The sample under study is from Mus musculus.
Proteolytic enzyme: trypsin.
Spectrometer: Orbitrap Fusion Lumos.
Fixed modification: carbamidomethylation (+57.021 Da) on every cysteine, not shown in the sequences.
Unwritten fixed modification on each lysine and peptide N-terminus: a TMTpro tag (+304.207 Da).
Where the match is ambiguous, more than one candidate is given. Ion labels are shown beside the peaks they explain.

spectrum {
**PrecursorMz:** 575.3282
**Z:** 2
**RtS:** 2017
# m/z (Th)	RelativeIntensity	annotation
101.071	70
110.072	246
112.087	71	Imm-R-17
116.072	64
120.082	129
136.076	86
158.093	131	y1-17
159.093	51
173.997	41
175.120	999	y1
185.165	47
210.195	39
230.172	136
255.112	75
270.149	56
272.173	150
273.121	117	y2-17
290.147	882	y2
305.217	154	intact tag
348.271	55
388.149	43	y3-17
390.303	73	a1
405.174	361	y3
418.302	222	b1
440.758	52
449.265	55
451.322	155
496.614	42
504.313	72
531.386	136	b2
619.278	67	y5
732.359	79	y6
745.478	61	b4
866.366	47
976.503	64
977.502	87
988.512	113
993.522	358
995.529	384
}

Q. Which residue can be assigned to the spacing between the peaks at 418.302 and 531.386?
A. The observed gap, 113.084, agrees with the residue mass of leucine or isoleucine (L/I), 113.084.

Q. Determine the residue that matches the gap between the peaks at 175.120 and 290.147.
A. The gap amounts to 115.027; the matching residue is aspartate (D) at residue mass 115.027.

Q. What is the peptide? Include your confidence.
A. LLVDDDR (very likely, 95%)

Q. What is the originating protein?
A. Lysosomal alpha-mannosidase (Man2b1, O09159), residues 818 to 824.

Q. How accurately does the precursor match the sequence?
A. m/z calculated: 575.3254. Resulting error: +4.9 ppm.

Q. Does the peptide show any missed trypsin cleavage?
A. The peptide contains none.